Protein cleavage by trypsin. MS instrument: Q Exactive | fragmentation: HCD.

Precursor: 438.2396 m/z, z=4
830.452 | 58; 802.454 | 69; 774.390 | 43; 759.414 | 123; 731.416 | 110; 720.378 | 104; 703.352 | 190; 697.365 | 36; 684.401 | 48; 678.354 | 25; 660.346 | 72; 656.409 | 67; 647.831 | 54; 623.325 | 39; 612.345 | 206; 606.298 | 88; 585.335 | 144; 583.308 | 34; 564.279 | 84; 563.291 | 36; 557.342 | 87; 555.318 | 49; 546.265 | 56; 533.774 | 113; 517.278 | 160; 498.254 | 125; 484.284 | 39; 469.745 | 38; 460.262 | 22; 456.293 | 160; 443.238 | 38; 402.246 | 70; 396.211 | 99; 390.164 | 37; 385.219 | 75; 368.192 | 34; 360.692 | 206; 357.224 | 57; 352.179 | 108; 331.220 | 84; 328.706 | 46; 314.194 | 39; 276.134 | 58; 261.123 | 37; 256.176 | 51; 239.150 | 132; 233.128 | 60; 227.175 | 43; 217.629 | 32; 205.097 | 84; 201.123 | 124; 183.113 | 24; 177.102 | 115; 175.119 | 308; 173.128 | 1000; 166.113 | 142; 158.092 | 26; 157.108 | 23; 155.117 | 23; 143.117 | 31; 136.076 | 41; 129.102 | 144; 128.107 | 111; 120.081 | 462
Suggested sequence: SIVREVAGFAPYERR
Est. probability: 98%
Other candidates: -
Mods: none | Molecular formula: C78H124N24O22 | Theoretical neutral mass: 1748.9322 Da | Mass error: -1.7 ppm | Bonds covered: 12 of 14 | Observed mass: 1748.929 Da
Assigned peaks:
ion	m/z
a2	173.128
immonium F	120.081
y1	175.119
y5(2+)	360.692
y5-NH3	703.352
y13(3+)	517.278
b4	456.293
b5	585.335
y2(2+)	166.113
y8(2+)	498.254
b2	201.123
int. GF-CO	177.102
y9(2+)	533.774
y5-NH3(2+)	352.179
y5	720.378
y6(2+)	396.211
y4-NH3	606.298
a5	557.342
int. GF	205.097
y2	331.220
int. VRE	385.219
a6	656.409
int. PY-CO	233.128
int. AGF	276.134
int. PYER	546.265
y11(2+)	647.831
int. VR	256.176
b6	684.401
y6-NH3	774.390
immonium Y	136.076
y4	623.325
int. VREV	484.284
y2-NH3	314.194
y7(2+)	469.745
y3-NH3	443.238
int. PYE	390.164
int. PY	261.123
y10(2+)	583.308
y1-NH3	158.092
b2-H2O	183.113
y1-H2O	157.108
y3	460.262